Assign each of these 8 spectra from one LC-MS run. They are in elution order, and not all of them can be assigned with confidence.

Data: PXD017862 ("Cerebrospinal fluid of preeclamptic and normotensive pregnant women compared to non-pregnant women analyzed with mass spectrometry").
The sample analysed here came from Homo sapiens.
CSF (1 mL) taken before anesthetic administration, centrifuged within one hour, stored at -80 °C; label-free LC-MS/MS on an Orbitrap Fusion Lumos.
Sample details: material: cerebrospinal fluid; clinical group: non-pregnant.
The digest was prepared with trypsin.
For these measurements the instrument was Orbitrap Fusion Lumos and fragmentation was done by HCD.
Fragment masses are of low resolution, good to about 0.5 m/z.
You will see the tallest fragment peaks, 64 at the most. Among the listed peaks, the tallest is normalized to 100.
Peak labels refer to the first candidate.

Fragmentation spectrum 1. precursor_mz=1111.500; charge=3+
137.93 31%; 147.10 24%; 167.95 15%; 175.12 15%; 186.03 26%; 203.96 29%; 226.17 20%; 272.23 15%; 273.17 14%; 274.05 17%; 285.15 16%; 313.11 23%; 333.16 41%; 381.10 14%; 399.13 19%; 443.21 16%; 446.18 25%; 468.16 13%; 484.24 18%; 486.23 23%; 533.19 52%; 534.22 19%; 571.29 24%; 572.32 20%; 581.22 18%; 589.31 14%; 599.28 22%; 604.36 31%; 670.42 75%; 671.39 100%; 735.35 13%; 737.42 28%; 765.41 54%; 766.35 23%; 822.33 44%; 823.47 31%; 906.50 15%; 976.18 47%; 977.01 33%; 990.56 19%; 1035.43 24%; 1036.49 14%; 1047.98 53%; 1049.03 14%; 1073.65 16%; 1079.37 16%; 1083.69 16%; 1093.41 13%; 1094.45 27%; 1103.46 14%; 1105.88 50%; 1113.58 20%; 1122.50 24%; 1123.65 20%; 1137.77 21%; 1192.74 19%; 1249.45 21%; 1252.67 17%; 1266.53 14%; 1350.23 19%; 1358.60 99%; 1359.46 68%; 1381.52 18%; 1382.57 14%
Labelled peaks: 147.10 [y1] | 333.16 [y3] | 446.18 [y4] | 533.19 [y5] | 604.36 [y6] | 735.35 [y7] | 822.33 [y8] | 1035.43 [y10] | 1122.50 [y11] | 976.18 [y18++] | 1073.65 [y20++] | 1137.77 [y21++] | 1266.53 [y23++] | 1358.60 [y25++] | 175.12 [b2] | 1381.52 [b14] | 285.15 [b3-H2O] | 399.13 [b5-H2O] | 486.23 [b6-H2O] | 599.28 [b7-H2O] | 534.22 [y5 13C] | 1036.49 [y10 13C] | 1123.65 [y11 13C] | 1382.57 [b14 13C]
Interpretation: SSQGGSLPSEEKGHPQ[Deamidated]EESEESNVSMASLGEK
How sure: 60%
Alternative assignments: SSQGGSLPSEEKGHPQEESEESNVSMASLGEK picked at isotope +1 (confidence 15%); SSQGGSLPSEEKGHPQEESEESN[Deamidated]VSMASLGEK (confidence 10%)
Protein: Secretogranin-1 (CHGB, P05060)

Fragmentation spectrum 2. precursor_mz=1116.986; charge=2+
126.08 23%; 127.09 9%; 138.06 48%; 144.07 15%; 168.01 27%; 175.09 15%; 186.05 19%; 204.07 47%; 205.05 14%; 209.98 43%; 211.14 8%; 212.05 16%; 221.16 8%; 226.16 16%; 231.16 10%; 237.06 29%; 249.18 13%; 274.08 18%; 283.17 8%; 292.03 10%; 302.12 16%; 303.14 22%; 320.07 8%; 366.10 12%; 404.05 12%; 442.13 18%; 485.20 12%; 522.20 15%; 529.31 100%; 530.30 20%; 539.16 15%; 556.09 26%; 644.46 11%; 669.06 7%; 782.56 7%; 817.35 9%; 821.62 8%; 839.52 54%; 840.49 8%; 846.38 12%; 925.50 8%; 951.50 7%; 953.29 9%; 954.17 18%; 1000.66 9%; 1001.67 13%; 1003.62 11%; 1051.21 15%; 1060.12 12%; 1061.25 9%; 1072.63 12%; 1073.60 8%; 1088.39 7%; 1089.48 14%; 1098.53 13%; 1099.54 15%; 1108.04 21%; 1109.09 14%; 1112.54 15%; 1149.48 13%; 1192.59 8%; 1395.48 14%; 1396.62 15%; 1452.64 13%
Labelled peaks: 175.09 [y1] | 303.14 [y2] | 529.31 [y4] | 846.38 [y7] | 1112.54 [y9] | 1395.48 [y11] | 1452.64 [y12] | 839.52 [y14++] | 954.17 [y16++] | 1060.12 [y18++] | 212.05 [b2] | 556.09 [b5] | 539.16 [b5-NH3] | 1108.04 [precursor-H2O++] | 530.30 [y4 13C] | 1396.62 [y11 13C]
Interpretation: NPDNDPQGPWCYTTDPEKR
How sure: 99%
Formula: C95H137N27O34S | Protein: Plasminogen (PLG, P00747)

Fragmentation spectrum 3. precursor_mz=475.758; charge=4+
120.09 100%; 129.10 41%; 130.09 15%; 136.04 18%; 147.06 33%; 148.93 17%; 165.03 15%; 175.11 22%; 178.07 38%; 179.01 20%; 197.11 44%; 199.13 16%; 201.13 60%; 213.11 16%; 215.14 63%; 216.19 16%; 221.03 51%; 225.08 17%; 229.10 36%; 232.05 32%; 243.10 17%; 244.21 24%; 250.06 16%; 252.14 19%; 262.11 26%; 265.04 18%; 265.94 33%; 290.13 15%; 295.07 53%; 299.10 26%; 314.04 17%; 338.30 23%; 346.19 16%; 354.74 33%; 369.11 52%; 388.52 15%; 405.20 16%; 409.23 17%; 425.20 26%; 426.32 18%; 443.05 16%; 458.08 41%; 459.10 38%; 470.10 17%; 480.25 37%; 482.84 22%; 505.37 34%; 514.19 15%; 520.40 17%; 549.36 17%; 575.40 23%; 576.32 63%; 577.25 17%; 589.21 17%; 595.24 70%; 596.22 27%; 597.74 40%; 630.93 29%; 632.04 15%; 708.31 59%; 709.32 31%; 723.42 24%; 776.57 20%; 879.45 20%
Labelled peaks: 175.11 [y1] | 505.37 [y4] | 576.32 [y5] | 776.57 [y7] | 879.45 [y8] | 549.36 [y10++] | 597.74 [y11++] | 723.42 [y13++] | 482.84 [y13+++] | 229.10 [b2] | 201.13 [a2] | 120.09 [immonium F] | 577.25 [y5 13C]
Interpretation: VELLHNPAFCSLATTKR
How sure: 99%
Formula: C84H138N24O24S | Protein: Complement C3 (C3, P01024)

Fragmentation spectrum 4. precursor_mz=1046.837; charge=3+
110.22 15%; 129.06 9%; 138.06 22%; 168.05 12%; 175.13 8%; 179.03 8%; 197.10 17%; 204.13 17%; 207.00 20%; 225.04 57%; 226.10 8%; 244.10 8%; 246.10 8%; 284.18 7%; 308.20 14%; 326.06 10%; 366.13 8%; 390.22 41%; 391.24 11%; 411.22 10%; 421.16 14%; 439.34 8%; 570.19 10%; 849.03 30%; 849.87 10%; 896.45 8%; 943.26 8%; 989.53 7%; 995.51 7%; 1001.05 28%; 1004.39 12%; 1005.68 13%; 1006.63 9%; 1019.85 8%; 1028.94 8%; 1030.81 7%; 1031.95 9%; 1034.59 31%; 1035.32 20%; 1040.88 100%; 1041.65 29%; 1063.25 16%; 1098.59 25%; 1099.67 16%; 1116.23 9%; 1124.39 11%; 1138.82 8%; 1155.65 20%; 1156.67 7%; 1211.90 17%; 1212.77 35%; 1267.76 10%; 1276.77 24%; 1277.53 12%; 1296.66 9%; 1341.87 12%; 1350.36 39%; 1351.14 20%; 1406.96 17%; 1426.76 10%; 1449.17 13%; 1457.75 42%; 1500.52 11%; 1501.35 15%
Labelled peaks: 175.13 [y1] | 390.22 [y3] | 1004.39 [y8] | 1296.66 [y10] | 849.03 [y13++] | 1063.25 [y17++] | 1098.59 [y18++] | 1211.90 [y20++] | 1276.77 [y21++] | 1350.36 [y22++] | 1406.96 [y23++] | 1500.52 [y25++] | 1001.05 [y25+++] | 225.04 [b2] | 326.06 [b3] | 439.34 [b4] | 1124.39 [b19++] | 1267.76 [y21-H2O++] | 207.00 [b2-H2O] | 308.20 [b3-H2O] | 421.16 [b4-H2O] | 995.51 [b9-H2O] | 197.10 [a2] | 411.22 [a4] | 1040.88 [precursor-H2O+++] | 110.22 [immonium H] | 391.24 [y3 13C]
Interpretation: HSTIFENLANKADRDQ[Deamidated]YELLC[Carbamidomethyl]LDNTR picked at isotope +1
How sure: 45%
Alternative assignments: HSTIFENLAN[Deamidated]KADRDQYELLC[Carbamidomethyl]LDNTR picked at isotope +1 (confidence 25%); HSTIFENLAN[Deamidated]KADRDQ[Deamidated]YELLC[Carbamidomethyl]LDNTR (confidence 10%)
A deamidated peptide is hard to tell from a heavier isotope of the unmodified one.
Protein: Serotransferrin (TF, P02787)

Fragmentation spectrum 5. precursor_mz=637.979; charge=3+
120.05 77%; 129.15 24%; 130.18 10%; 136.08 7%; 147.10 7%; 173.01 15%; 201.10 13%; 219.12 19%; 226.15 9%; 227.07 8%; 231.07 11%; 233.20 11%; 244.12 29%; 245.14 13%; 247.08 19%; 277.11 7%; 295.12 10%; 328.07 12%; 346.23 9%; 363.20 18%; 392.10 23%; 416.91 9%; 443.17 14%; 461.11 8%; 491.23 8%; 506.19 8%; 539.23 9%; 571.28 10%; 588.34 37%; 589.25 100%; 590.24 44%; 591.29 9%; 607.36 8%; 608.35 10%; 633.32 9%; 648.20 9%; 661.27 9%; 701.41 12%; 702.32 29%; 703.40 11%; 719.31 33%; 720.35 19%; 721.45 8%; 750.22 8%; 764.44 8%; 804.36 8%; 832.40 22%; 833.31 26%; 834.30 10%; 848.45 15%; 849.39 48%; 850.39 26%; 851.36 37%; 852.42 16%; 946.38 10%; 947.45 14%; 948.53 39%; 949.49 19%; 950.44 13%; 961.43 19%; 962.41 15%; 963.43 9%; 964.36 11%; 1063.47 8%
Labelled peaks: 147.10 [y1] | 363.20 [y3] | 589.25 [y5] | 295.12 [y5++] | 702.32 [y6] | 849.39 [y7] | 948.53 [y8] | 201.10 [b2] | 506.19 [b5] | 750.22 [b7] | 851.36 [b8] | 964.36 [b9] | 1063.47 [b10] | 244.12 [y2-H2O] | 571.28 [y5-H2O] | 832.40 [y7-NH3] | 833.31 [b8-H2O] | 946.38 [b9-H2O] | 120.05 [immonium F] | 590.24 [y5 13C] | 703.40 [y6 13C] | 834.30 [b8-H2O 13C] | 850.39 [y7 13C] | 852.42 [b8 13C] | 949.49 [y8 13C]
Interpretation: AQ[Deamidated]GFTEDTIVFLPQ[Deamidated]TDK
How sure: 95%
Formula: C86H130N18O31 | Protein: Prostaglandin-H2 D-isomerase (PTGDS, P41222)

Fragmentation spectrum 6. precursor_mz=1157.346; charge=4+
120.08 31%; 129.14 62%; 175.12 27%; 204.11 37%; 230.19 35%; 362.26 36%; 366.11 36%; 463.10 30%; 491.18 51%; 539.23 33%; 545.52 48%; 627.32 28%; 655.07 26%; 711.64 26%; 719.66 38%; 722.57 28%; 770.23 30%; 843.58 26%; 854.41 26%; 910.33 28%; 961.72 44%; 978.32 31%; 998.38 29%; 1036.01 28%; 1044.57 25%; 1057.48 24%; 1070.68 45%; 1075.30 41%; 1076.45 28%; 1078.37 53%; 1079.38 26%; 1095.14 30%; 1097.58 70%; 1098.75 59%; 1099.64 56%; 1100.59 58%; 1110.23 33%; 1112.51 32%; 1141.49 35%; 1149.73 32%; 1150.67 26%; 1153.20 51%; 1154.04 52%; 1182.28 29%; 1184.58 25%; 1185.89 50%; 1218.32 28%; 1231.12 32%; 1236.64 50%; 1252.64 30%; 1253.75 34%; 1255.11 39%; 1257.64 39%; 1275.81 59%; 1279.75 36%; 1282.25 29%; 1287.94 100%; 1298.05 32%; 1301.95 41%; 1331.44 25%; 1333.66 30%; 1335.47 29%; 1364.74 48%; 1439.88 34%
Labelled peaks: 175.12 [y1] | 961.72 [y8] | 545.52 [y9++] | 1252.64 [y10] | 627.32 [y10++] | 1236.64 [y20++] | 1364.74 [y22++] | 910.33 [y22+++] | 1184.58 [y29+++] | 1287.94 [y32+++] | 362.26 [b3] | 491.18 [b4] | 1333.66 [b11] | 1078.37 [b18++] | 1279.75 [b21++] | 1057.48 [b9-H2O] | 463.10 [a4] | 1153.20 [precursor-H2O++++] | 120.08 [immonium F]
Interpretation: VFDEFKPLVEEPQNLIKQNC[Carbamidomethyl]ELFEQLGEYKFQ[Deamidated]NALLVR
How sure: 50%
Alternative assignments: VFDEFKPLVEEPQNLIKQNC[Carbamidomethyl]ELFEQLGEYKFQN[Deamidated]ALLVR (confidence 30%)
The site of the modification is ambiguous.

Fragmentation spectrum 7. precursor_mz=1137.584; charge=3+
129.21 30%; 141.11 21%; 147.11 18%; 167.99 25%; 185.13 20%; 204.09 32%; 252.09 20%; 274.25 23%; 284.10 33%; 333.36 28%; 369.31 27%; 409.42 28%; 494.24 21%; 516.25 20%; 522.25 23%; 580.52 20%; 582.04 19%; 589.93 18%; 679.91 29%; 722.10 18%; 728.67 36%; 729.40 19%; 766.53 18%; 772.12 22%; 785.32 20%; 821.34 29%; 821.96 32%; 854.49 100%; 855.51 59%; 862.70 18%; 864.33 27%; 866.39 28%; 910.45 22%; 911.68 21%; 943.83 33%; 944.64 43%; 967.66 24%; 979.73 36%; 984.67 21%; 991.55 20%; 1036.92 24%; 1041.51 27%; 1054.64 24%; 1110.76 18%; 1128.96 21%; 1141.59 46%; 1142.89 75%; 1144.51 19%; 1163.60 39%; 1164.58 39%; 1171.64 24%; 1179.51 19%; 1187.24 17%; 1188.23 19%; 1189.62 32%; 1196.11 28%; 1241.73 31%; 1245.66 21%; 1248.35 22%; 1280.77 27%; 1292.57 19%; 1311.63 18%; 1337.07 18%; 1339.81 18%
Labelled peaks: 147.11 [y1] | 333.36 [y2] | 854.49 [y7] | 967.66 [y8] | 1054.64 [y9] | 1141.59 [y10] | 1339.81 [y12] | 1337.07 [y24++] | 1041.51 [b9] | 772.12 [b14++] | 821.34 [b15++] | 1036.92 [b19++] | 1179.51 [b22++] | 167.99 [b2-H2O] | 855.51 [y7 13C]
Interpretation: NAPTPQEFREGEDAVIVCDVVSSLPPTIIWK
How sure: 90%
Formula: C153H240N38O48S | Protein: Neural cell adhesion molecule 1 (NCAM1, P13591)

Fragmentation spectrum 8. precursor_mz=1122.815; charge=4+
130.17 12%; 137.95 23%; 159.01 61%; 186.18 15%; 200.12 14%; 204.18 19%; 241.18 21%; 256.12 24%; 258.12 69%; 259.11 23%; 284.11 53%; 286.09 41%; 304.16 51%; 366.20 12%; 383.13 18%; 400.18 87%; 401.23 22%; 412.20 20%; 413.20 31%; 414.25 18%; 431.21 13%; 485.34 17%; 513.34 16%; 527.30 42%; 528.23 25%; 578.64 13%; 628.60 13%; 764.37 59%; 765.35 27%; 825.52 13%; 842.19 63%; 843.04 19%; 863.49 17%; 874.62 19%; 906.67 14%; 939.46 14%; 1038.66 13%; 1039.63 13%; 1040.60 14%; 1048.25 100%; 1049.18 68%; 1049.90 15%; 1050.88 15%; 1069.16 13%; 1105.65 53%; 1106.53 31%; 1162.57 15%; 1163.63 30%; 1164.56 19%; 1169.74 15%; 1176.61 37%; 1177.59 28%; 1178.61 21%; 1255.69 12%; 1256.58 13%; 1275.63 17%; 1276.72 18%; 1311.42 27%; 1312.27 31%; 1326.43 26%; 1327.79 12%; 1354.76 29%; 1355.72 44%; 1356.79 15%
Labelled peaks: 304.16 [y2] | 284.11 [y4++] | 764.37 [y6] | 863.49 [y7] | 1176.61 [y11] | 1275.63 [y12] | 906.67 [y16++] | 1048.25 [y18++] | 1169.74 [y20++] | 1311.42 [y22++] | 874.62 [y22+++] | 286.09 [b2] | 400.18 [b3] | 513.34 [b4] | 1163.63 [b10-H2O] | 258.12 [a2] | 383.13 [b3-NH3 or y6++] | 842.19 [y21+++ or y15++] | 1105.65 [y10 or y19++] | 159.01 [immonium W] | 401.23 [b3 13C] | 765.35 [y6 13C] | 1177.59 [y11 13C]
Interpretation: WVNLPEESLLRPAYVVPWQDPWEPFYVAGGKVPTFDER picked at isotope +1
How sure: 30%
Alternative assignments: WVNLPEESLLRPAYVVPWQ[Deamidated]DPWEPFYVAGGKVPTFDER (confidence 30%); WVNLPEESLLR[Deamidated]PAYVVPWQDPWEPFYVAGGKVPTFDER (confidence 5%)